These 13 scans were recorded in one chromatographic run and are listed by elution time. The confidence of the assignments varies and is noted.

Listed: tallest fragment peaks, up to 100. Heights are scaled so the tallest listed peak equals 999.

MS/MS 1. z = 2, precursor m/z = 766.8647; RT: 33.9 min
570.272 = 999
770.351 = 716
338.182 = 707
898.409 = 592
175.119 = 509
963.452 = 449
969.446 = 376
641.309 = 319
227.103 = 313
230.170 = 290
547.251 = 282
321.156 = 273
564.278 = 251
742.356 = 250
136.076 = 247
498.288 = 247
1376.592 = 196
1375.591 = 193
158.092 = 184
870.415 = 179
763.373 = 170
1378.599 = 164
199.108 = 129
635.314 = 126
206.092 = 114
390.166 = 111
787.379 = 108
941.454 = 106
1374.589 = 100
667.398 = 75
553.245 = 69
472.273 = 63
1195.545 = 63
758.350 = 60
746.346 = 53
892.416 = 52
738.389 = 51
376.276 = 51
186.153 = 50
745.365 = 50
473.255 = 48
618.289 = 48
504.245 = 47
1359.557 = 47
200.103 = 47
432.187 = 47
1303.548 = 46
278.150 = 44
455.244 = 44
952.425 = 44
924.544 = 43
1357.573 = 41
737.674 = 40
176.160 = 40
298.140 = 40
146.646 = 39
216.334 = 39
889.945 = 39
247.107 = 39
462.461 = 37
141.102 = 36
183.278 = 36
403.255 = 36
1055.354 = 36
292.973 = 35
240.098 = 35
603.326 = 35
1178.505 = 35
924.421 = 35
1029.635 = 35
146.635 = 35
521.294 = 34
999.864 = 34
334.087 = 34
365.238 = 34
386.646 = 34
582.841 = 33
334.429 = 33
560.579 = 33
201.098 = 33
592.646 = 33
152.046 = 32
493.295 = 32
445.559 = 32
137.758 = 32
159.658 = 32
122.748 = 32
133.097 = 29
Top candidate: [+229.1629]-DQD[-18.0106]AEQAPEYR, 0.55; or [+229.1629]-D[-18.0106]QDAEQAPEYR, 0.35
The peaks do not settle the modification site.
Taxon: Mus musculus
Peak labels under the best match: 136.08 = immonium Y | 158.09 = y(1)-NH3 | 175.12 = y(1) | 199.11 = int PE-CO | 200.10 = int QA | 227.10 = int PE | 230.17 = whole tag | 298.14 = int APE | 321.16 = y(2)-NH3 | 338.18 = y(2) | 390.17 = int PEY | 455.24 = b(2)-H2O | 473.26 = b(2) | 547.25 = y(4)-NH3 | 553.25 = b(3)-NH3 | 564.28 = y(4) | 570.27 = b(3) | 618.29 = y(5)-NH3 | 635.31 = y(5) | 641.31 = b(4) | 742.36 = a(5) | 745.37 = y(6)-H2O | 746.35 = y(6)-NH3 | 758.35 = parent-NH3^2 | 763.37 = y(6) | 770.35 = b(5) | 870.42 = a(6) | 892.42 = y(7) | 898.41 = b(6) | 941.45 = a(7) | 952.43 = b(7)-NH3 | 963.45 = y(8) | 969.45 = b(7) | 1195.55 = b(9)

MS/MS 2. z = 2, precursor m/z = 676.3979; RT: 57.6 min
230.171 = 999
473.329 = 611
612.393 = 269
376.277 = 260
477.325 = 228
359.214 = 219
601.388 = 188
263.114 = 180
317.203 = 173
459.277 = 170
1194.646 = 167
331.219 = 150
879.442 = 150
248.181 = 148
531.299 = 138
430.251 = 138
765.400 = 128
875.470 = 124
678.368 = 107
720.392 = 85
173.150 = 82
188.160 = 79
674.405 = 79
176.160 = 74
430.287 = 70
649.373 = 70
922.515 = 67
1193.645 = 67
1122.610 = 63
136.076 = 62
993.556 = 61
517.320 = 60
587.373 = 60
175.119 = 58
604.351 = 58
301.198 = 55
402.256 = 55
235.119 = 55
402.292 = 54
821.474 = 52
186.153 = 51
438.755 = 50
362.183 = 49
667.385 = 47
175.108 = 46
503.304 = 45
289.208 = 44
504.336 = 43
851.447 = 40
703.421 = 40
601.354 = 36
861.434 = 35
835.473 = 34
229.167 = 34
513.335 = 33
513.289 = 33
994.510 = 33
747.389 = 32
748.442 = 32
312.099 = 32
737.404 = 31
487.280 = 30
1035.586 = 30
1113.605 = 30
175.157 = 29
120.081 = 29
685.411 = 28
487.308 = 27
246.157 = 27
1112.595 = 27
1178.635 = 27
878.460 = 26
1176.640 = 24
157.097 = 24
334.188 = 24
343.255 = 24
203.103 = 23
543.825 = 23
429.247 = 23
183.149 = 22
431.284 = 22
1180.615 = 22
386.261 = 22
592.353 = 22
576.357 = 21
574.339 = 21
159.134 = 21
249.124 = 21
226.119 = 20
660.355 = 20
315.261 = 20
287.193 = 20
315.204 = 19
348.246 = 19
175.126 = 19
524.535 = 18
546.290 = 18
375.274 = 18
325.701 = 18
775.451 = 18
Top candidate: [+229.1629]-SLSSVGDTK[+229.1629], 0.99
Molecular formula: C52[13C]8H104N12[15N]2O20
Taxon: Mus musculus
Specificity: one end was not made by the enzyme
Order taken from the database: none
Peak labels: 230.17 = whole tag | 289.21 = a(1) | 317.20 = b(1) | 376.28 = y(1) | 402.29 = a(2) | 430.29 = b(2) | 477.33 = y(2) | 517.32 = b(3) | 574.34 = y(3)-H2O | 576.36 = a(4) | 592.35 = y(3) | 604.35 = b(4) | 649.37 = y(4) | 667.39 = parent-H2O^2 | 685.41 = b(5)-H2O | 703.42 = b(5) | 748.44 = y(5) | 835.47 = y(6) | 875.47 = b(7) | 922.52 = y(7) | 1035.59 = y(8)

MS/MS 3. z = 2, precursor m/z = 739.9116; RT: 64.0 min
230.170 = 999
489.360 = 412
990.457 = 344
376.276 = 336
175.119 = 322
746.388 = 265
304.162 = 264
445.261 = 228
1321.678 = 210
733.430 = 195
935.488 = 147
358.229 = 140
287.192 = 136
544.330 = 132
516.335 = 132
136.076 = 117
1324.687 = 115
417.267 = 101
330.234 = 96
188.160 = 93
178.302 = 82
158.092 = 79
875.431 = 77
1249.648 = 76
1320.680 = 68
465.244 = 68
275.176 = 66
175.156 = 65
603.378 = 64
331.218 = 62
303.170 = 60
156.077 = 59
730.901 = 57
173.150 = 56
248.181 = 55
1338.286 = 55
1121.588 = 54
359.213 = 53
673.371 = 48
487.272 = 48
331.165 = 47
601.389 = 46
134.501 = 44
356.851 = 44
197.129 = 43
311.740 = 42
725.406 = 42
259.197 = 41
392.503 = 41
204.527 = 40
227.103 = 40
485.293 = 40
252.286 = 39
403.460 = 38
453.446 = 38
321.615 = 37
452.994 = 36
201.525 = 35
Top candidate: [+229.1629]-GASVSDEDLK[+229.1629], 0.99
Molecular formula: C57[13C]8H109N13[15N]2O23
Taxon: Mus musculus
Specificity: one end was not made by the enzyme
Order taken from the database: S5-D6
Peak labels: 230.17 = whole tag | 259.20 = a(1) | 287.19 = b(1) | 330.23 = a(2) | 358.23 = b(2) | 376.28 = y(1) | 417.27 = a(3) | 445.26 = b(3) | 489.36 = y(2) | 516.34 = a(4) | 544.33 = b(4) | 730.90 = parent-H2O^2 | 733.43 = y(4) | 746.39 = b(6) | 875.43 = b(7) | 935.49 = y(6) | 990.46 = b(8) | 1121.59 = y(8)

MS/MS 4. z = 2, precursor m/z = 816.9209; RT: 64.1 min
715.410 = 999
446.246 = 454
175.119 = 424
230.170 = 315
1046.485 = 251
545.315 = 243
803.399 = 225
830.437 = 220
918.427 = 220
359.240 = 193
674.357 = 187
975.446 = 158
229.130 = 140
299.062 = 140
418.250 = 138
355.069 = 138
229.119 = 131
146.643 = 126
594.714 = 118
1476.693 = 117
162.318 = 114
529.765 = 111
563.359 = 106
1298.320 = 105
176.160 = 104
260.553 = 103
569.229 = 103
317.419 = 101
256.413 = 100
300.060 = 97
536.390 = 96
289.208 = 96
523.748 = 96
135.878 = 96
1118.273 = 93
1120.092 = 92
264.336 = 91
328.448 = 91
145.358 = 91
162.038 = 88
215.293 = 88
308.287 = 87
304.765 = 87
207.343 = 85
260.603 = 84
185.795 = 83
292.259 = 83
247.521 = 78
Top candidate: [+229.1629]-SEVEEN[+0.9840]GAVEIAR, 0.99
Molecular formula: C65[13C]4H114N17[15N]O27
Taxon: Mus musculus
Order taken from the database: S1-E2, V9-E10, I11-A12
Peak labels: 175.12 = y(1) | 229.12 = int EV | 229.13 = y(2)-NH3 | 230.17 = whole tag | 289.21 = a(1) | 359.24 = y(3) | 418.25 = a(2) | 446.25 = b(2) | 545.32 = b(3) | 674.36 = b(4) | 715.41 = y(7) | 803.40 = b(5) | 830.44 = y(8) | 918.43 = b(6) | 975.45 = b(7) | 1046.49 = b(8)

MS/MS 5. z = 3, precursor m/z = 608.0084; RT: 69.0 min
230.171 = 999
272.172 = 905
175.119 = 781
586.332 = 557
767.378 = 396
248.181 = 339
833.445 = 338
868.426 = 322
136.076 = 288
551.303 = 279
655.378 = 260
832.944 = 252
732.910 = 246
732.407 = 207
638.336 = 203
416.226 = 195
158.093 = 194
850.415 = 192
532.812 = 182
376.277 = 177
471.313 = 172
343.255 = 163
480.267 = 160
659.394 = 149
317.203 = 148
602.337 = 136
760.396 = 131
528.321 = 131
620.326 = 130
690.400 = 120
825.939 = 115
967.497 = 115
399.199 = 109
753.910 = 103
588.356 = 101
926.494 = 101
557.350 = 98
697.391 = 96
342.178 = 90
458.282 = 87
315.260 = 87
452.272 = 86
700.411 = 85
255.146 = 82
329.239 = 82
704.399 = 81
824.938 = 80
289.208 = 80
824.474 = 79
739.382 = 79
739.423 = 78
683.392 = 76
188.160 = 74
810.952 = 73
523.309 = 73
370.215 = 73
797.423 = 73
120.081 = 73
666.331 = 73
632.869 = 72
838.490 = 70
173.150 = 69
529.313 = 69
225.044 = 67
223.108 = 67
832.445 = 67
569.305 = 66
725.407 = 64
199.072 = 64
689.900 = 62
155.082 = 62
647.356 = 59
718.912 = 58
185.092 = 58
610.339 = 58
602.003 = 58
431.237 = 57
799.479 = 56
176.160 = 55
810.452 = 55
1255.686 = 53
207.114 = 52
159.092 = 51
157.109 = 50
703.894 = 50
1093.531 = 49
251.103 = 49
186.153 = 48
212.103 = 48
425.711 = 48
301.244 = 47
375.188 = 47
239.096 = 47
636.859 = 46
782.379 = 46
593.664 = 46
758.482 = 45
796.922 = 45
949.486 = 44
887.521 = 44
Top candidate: [+229.1629]-SYASETVVR[+14.0157]GLGPSR, 0.85; or something unlisted, 0.15
Molecular formula: C76[13C]4H133N22[15N]O25
Taxon: Mus musculus
Order taken from the database: V8-R9, P13-S14
Peak labels: 136.08 = immonium Y | 155.08 = int GP | 157.11 = y(1)-H2O | 158.09 = y(1)-NH3 | 175.12 = y(1) | 185.09 = int PS | 230.17 = whole tag | 289.21 = a(1) | 317.20 = b(1) | 342.18 = y(3)-NH3 | 370.22 = y(7)-NH3^2 | 399.20 = y(4)-NH3 | 416.23 = y(4) | 452.27 = a(2) | 480.27 = b(2) | 523.31 = a(3) | 528.32 = y(10)^2 | 529.31 = y(5) | 551.30 = b(3) | 569.31 = y(6)-NH3 | 586.33 = y(6) | 602.00 = parent-H2O^3 | 602.34 = parent-NH3^3 | 610.34 = a(4) | 620.33 = b(4)-H2O | 638.34 = b(4) | 647.36 = b(10)^2 | 703.89 = b(11)^2 | 704.40 = b(11)^2 iso1 | 732.41 = b(12)^2 | 732.91 = b(12)^2 iso1 | 739.38 = a(5) | 739.42 = y(7)-NH3 | 767.38 = b(5) | 838.49 = y(8)-NH3 | 850.42 = b(6)-H2O | 868.43 = b(6) | 949.49 = b(7)-H2O | 967.50 = b(7)

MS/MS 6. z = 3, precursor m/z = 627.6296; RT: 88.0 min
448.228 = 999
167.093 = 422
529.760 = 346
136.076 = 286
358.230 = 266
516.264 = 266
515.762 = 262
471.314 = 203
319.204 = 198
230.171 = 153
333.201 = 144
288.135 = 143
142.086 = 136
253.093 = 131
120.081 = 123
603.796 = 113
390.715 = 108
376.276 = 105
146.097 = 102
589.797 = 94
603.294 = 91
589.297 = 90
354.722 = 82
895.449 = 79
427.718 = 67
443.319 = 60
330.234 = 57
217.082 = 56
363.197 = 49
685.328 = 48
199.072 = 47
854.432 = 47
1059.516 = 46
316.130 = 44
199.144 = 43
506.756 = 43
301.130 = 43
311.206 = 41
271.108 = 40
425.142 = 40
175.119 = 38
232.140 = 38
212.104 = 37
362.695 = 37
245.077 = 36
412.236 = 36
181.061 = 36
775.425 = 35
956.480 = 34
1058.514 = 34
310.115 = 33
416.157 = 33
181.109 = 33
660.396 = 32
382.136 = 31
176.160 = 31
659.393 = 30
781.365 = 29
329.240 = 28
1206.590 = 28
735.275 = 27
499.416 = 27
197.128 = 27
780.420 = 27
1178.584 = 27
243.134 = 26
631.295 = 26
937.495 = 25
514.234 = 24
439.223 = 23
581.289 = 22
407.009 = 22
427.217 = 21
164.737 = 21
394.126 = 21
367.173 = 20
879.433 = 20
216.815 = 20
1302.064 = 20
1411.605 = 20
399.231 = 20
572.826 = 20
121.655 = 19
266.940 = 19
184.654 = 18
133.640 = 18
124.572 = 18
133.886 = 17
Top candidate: [+229.1629]-QLH[+57.0215]DDYFYHDEL, 0.50; or something unlisted, 0.50
Peak labels: 120.08 = immonium F | 136.08 = immonium Y | 217.08 = int DE-CO | 230.17 = whole tag | 243.13 = y(2)-H2O | 245.08 = int DE | 253.09 = int HD | 301.13 = int YH | 310.12 = int H[+57.0215]D | 330.23 = a(1) | 333.20 = b(3)^2 | 358.23 = b(1) | 382.14 = int HDE | 390.72 = b(4)^2 | 394.13 = int DDY | 416.16 = int YHD | 425.14 = int H[+57.0215]DD | 439.22 = b(5)-H2O^2 | 443.32 = a(2) | 448.23 = b(5)^2 | 471.31 = b(2) | 529.76 = b(6)^2 | 603.29 = b(7)^2 | 603.80 = b(7)^2 iso1 | 780.42 = b(4) | 895.45 = b(5) | 1058.51 = b(6)

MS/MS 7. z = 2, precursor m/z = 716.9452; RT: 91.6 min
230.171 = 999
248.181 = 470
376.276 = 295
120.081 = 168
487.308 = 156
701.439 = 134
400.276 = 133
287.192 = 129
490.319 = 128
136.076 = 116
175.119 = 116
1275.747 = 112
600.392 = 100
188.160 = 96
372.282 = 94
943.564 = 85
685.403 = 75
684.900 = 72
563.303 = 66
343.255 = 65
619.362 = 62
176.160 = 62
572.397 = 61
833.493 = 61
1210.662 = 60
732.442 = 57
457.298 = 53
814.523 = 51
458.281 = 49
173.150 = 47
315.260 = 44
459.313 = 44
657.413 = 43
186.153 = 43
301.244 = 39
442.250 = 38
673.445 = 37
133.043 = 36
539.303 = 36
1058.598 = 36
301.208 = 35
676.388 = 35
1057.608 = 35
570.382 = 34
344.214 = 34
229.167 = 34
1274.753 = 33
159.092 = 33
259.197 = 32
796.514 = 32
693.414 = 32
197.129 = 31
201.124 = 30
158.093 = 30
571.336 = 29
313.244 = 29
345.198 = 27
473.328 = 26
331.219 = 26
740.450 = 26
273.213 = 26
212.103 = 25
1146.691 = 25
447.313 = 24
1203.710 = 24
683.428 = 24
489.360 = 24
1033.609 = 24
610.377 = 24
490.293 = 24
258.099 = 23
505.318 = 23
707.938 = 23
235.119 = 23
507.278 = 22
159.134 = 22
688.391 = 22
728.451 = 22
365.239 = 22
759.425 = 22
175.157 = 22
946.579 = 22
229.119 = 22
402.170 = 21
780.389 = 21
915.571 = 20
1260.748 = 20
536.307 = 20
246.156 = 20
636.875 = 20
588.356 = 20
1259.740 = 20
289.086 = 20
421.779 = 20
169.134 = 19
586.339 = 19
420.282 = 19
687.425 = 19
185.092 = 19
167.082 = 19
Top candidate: [+229.1629]-GLSLTLENK[+229.1629], 0.99
Molecular formula: C58[13C]8H115N13[15N]2O19
Taxon: Mus musculus
Specificity: one end was not made by the enzyme
Order taken from the database: none
Peak labels: 230.17 = whole tag | 259.20 = a(1) | 287.19 = b(1) | 372.28 = a(2) | 376.28 = y(1) | 400.28 = b(2) | 459.31 = a(3) | 487.31 = b(3) | 490.32 = y(2) | 572.40 = a(4) | 600.39 = b(4) | 619.36 = y(3) | 673.45 = a(5) | 683.43 = b(5)-H2O | 701.44 = b(5) | 707.94 = parent-H2O^2 | 732.44 = y(4) | 796.51 = b(6)-H2O | 814.52 = b(6) | 833.49 = y(5) | 915.57 = a(7) | 943.56 = b(7) | 946.58 = y(6) | 1033.61 = y(7) | 1057.61 = b(8) | 1146.69 = y(8)

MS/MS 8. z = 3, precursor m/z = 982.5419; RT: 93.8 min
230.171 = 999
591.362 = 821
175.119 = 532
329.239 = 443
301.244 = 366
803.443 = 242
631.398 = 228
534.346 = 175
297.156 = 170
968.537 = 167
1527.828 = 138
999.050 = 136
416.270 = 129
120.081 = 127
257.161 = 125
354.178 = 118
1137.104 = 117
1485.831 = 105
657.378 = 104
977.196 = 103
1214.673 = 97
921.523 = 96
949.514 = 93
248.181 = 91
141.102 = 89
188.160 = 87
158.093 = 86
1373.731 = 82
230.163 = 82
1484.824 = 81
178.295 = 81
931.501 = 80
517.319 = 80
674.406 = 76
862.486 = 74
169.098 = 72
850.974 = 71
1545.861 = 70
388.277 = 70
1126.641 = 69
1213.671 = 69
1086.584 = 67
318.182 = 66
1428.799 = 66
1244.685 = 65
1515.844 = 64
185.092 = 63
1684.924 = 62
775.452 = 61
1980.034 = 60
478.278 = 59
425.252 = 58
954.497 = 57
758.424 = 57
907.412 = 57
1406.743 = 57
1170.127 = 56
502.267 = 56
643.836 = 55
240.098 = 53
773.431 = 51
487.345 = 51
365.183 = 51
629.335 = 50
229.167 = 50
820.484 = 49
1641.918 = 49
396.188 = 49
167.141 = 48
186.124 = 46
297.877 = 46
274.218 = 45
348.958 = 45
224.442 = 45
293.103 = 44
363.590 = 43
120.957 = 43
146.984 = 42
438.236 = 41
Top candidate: [+229.1629]-VSTR[+0.9840]TSSPAQGVGASVSALRPDLGFVR, 0.40; or something unlisted, 0.60
Peak labels: 120.08 = immonium F | 141.10 = int PA-CO | 158.09 = y(1)-NH3 | 169.10 = int PA | 175.12 = y(1) | 185.09 = int SP | 230.17 = whole tag | 257.16 = y(2)-NH3 | 297.16 = int PAQ | 301.24 = a(1) | 318.18 = int LGF | 329.24 = b(1) | 354.18 = int PAQG | 388.28 = a(2) | 416.27 = b(2) | 478.28 = y(4) | 517.32 = b(3) | 591.36 = y(5) | 629.34 = int PDLGFV | 657.38 = b(4)-NH3 | 674.41 = b(4) | 758.42 = b(5)-NH3 | 775.45 = b(5) | 803.44 = y(7) | 850.97 = y(17)^2 | 862.49 = b(6) | 921.52 = a(7) | 931.50 = b(7)-H2O | 949.51 = b(7) | 999.05 = y(20)^2 | 1126.64 = y(10)-NH3 | 1213.67 = y(11)-NH3 | 1214.67 = y(11)-NH3 iso1 | 1527.83 = y(15)-NH3

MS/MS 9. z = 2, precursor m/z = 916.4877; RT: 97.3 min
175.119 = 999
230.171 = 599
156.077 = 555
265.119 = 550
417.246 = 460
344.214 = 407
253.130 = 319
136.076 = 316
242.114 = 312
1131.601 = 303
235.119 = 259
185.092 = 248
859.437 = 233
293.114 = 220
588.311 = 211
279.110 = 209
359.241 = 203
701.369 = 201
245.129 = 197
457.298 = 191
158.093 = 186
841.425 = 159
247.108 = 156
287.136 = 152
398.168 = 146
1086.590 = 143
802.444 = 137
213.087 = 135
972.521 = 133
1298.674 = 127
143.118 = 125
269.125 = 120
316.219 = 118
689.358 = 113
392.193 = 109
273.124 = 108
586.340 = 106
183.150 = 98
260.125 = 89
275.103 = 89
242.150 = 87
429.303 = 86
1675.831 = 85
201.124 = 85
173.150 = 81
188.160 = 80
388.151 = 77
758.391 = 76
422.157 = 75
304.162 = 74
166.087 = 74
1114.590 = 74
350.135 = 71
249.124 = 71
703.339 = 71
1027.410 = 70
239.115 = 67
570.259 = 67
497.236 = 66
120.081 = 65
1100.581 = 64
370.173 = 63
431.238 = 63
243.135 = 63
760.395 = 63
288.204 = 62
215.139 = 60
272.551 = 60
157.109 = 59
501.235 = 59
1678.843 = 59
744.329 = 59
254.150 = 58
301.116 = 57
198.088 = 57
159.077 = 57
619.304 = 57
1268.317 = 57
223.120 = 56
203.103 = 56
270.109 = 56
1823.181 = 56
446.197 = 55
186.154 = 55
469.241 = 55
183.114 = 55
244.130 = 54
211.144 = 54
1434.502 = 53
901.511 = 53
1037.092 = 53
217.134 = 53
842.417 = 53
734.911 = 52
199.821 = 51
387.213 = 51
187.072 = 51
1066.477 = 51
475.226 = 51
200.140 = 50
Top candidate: [+229.1629]-NLEN[+0.9840]GTLQLSDLER, 0.99
Molecular formula: C74[13C]4H131N20[15N]O29
Taxon: Mus musculus
Order taken from the database: S10-D11
Peak labels: 157.11 = y(1)-H2O | 158.09 = y(1)-NH3 | 175.12 = y(1) | 230.17 = whole tag | 287.14 = y(2)-NH3 | 304.16 = y(2) | 316.22 = a(1) | 344.21 = b(1) | 417.25 = y(3) | 429.30 = a(2) | 457.30 = b(2) | 586.34 = b(3) | 619.30 = y(5) | 701.37 = b(4) | 758.39 = b(5) | 841.43 = b(6)-H2O | 842.42 = b(6)-NH3 | 859.44 = b(6) | 972.52 = b(7) | 1100.58 = b(8) | 1131.60 = y(10)

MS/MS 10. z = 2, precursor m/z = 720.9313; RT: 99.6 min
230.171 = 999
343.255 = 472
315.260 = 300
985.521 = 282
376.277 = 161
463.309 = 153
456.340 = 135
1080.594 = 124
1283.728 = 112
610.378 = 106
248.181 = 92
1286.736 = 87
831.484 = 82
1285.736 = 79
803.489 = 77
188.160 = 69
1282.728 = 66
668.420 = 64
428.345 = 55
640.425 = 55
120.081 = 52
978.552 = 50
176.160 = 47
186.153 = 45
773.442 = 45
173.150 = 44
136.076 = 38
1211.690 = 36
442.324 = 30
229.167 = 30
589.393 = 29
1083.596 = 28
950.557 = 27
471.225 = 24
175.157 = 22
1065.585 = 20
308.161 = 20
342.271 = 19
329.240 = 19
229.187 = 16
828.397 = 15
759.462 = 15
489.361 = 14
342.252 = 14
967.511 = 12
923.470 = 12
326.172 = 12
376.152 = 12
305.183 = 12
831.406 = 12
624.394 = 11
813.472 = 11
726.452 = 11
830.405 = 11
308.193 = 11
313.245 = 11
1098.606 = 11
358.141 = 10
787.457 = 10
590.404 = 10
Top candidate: [+229.1629]-LIET[-18.0106]YFSK[+229.1629], 0.55; or [+229.1629]-LIE[-18.0106]TYFSK[+229.1629], 0.35
The peaks do not settle the modification site.
Taxon: Mus musculus
Peak labels under the best match: 120.08 = immonium F | 136.08 = immonium Y | 230.17 = whole tag | 308.16 = int IET[-18.0106]-H2O | 315.26 = a(1) | 326.17 = int IET[-18.0106] | 343.26 = b(1) | 358.14 = int ET[-18.0106]Y-H2O | 376.15 = int ET[-18.0106]Y | 376.28 = y(1) | 428.35 = a(2) | 456.34 = b(2) | 463.31 = y(2) | 610.38 = y(3) | 640.43 = a(4) | 668.42 = b(4) | 773.44 = y(4) | 803.49 = a(5) | 813.47 = b(5)-H2O | 831.48 = b(5) | 950.56 = a(6) | 967.51 = y(6)-H2O | 978.55 = b(6) | 985.52 = y(6) | 1065.59 = b(7) | 1080.59 = y(7)-H2O | 1098.61 = y(7)

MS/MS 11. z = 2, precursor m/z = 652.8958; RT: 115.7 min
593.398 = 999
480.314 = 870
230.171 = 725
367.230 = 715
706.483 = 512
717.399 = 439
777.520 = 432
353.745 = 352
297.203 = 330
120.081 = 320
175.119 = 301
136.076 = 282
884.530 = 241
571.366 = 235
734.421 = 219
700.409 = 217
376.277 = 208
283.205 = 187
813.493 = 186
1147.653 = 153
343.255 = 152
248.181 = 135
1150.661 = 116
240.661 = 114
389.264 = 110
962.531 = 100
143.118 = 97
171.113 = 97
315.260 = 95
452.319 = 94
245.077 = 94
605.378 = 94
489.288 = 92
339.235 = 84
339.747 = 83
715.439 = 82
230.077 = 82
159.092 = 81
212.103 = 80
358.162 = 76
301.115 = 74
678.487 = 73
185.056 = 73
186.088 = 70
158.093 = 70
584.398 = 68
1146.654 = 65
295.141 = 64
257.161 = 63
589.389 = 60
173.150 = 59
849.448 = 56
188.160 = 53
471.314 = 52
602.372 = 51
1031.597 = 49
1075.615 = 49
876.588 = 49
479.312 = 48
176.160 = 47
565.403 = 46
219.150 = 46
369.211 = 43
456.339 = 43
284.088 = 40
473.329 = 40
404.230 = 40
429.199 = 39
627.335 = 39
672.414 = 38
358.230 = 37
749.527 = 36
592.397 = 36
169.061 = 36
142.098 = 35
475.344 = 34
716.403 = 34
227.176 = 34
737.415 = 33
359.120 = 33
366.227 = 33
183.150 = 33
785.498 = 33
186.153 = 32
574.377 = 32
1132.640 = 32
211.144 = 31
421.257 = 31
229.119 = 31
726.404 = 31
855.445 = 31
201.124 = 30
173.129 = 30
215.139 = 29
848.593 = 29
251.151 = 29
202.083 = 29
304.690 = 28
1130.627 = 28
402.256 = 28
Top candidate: [+229.1629]-LLDELAFVR, 0.99
Molecular formula: C58[13C]4H102N13[15N]O16
Taxon: Mus musculus
Specificity: one end was not made by the enzyme
Order taken from the database: none
Peak labels: 120.08 = immonium F | 158.09 = y(1)-NH3 | 175.12 = y(1) | 230.17 = whole tag | 257.16 = y(2)-NH3 | 315.26 = a(1) | 343.26 = b(1) | 358.16 = int LDE | 404.23 = y(3)-NH3 | 421.26 = y(3) | 429.20 = int DELA | 456.34 = b(2) | 571.37 = b(3) | 605.38 = y(5) | 672.41 = a(4) | 700.41 = b(4) | 716.40 = y(6)-H2O | 717.40 = y(6)-NH3 | 734.42 = y(6) | 785.50 = a(5) | 813.49 = b(5) | 849.45 = y(7) | 884.53 = b(6) | 962.53 = y(8) | 1031.60 = b(7)

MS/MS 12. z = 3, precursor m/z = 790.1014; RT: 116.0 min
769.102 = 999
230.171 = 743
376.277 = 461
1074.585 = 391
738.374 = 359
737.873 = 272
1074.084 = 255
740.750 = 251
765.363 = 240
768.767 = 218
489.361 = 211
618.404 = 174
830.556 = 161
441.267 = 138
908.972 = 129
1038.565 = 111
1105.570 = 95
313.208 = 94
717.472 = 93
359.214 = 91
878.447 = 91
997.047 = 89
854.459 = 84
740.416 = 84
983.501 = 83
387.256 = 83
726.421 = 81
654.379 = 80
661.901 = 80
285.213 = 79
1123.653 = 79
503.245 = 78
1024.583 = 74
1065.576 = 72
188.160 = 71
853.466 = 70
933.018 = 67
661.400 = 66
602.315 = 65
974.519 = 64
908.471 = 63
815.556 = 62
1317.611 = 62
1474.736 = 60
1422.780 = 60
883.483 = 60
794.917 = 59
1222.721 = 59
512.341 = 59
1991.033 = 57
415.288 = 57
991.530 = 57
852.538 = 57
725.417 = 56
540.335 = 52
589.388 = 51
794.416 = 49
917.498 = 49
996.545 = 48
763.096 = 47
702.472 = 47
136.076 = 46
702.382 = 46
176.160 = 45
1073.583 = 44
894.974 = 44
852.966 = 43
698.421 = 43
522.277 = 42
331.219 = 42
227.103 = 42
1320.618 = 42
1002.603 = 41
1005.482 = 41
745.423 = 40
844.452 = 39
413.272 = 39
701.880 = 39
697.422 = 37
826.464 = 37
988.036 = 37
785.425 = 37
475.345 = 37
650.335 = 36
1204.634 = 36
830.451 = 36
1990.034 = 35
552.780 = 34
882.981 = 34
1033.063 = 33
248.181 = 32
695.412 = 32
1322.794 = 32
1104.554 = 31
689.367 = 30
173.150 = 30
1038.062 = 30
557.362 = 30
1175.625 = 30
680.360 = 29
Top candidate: [+229.1629]-M[+15.9949]QVNAEEVVVGDLVEIK[+229.1629] plus a sodium ion in place of a proton (+21.982 Da), site not determined, 0.90
Taxon: Mus musculus
Peak labels: 230.17 = whole tag | 376.28 = y(1) | 441.27 = b(2)-CH4SO | 489.36 = y(2) | 540.34 = b(3)-CH4SO | 618.40 = y(3) | 654.38 = b(4)-CH4SO | 661.40 = y(10)^2 | 661.90 = y(10)^2 iso1 | 717.47 = y(4) | 725.42 = b(5)-CH4SO | 768.77 = parent-CH4SO^3 | 830.56 = y(5) | 854.46 = b(6)-CH4SO | 882.98 = y(14)^2 | 883.48 = y(14)^2 iso1 | 983.50 = b(7)-CH4SO | 988.04 = y(16)-NH3^2 | 996.55 = y(16)^2 | 997.05 = y(16)^2 iso1 | 1024.58 = y(7) | 1123.65 = y(8) | 1222.72 = y(9) | 1474.74 = b(12)-CH4SO

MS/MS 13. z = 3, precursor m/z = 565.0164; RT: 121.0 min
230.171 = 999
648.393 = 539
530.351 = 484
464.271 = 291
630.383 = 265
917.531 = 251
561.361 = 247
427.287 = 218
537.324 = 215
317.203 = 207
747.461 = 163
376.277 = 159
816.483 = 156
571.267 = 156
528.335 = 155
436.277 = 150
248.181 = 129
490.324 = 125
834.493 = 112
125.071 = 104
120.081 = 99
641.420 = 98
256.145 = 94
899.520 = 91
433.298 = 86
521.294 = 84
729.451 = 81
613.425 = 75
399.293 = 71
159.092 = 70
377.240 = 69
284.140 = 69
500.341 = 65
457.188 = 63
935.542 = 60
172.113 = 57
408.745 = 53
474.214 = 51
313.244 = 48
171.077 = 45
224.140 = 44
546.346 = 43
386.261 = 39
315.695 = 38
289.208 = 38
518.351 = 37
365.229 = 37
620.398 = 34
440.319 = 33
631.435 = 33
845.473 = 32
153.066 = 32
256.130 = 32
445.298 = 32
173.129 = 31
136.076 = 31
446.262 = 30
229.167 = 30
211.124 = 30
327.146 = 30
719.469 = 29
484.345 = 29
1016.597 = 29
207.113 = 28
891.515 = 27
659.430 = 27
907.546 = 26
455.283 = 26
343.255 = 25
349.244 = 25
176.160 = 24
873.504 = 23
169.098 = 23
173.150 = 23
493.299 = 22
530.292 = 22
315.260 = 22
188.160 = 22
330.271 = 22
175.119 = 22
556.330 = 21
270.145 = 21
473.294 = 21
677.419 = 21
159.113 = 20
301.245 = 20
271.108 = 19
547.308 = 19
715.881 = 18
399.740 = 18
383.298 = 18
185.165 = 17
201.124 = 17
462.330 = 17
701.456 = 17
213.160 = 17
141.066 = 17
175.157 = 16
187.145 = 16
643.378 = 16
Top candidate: no confident match

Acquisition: Species: Mus musculus. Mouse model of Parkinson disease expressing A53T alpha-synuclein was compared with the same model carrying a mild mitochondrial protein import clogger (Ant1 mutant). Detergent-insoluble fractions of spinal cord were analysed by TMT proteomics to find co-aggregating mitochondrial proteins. Recorded for this sample: material: spinal cord, Triton X-100 insoluble fraction; extract: 0.5% Triton X-100 insoluble fraction. Enzymatic digestion was performed using trypsin. Source instrument: Orbitrap Fusion Lumos.